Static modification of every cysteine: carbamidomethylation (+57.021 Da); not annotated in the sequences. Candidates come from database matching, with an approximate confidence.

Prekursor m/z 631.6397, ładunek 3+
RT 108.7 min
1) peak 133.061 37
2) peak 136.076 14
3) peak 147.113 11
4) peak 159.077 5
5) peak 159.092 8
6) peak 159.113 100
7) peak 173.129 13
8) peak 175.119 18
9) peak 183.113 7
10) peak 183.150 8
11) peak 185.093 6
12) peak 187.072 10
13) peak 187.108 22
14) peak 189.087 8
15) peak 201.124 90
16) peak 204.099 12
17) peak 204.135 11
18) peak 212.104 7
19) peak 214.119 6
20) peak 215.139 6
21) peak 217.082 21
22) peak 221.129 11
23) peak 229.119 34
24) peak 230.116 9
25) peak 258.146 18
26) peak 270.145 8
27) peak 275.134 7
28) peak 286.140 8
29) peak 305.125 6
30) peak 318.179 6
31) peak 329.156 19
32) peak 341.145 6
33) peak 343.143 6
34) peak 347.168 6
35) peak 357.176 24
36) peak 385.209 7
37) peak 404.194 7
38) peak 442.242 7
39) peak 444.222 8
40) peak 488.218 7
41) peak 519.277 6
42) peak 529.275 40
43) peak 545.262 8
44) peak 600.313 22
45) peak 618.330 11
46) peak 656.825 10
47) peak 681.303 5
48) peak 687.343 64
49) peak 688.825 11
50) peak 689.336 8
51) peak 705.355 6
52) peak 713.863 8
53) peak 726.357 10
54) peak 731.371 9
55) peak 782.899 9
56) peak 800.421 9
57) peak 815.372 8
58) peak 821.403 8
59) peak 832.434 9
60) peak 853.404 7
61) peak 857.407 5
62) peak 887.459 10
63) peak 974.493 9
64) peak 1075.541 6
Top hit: not identified

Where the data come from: Digest: trypsin. Instrument: Q Exactive HF, HCD.